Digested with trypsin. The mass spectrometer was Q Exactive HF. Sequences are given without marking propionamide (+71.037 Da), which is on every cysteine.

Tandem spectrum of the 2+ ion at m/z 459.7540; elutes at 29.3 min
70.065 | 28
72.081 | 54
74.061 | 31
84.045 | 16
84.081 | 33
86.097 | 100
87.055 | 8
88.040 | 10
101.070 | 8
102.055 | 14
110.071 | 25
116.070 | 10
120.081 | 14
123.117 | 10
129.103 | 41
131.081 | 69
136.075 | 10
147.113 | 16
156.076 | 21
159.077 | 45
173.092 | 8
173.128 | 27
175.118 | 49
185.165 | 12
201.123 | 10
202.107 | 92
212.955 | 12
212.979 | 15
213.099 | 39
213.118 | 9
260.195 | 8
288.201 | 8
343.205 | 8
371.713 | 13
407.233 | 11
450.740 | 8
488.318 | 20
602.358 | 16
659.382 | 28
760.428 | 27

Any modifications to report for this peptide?
None to report.

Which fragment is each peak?
* 175.118 = y(1) +R
* 288.201 = y(2) +L
* 488.318 = y(4) +SI
* 602.358 = y(5) +N
* 659.382 = y(6) +G
* 760.428 = y(7) +T
* 159.077 = b(2) +SA
* 371.713 = y(7)-H2O^2
* 407.233 = y(8)-H2O^2
* 131.081 = a(2)
* 74.061 = imm. T
* 86.097 = imm. L/I
* 87.055 = imm. N

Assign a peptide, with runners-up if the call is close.
SATGNSILR [0.99]

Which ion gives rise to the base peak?
Peak at m/z 86.097, assigned imm. L/I: the immonium ion of leucine or isoleucine.

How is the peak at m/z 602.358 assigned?
You are looking at y(5) at m/z 602.358, which corresponds to the last 5 residues (NSILR), charge 1+.

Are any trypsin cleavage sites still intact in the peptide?
Count: 0.

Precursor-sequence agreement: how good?
+0.4 ppm, based on a calculated m/z of 459.7538.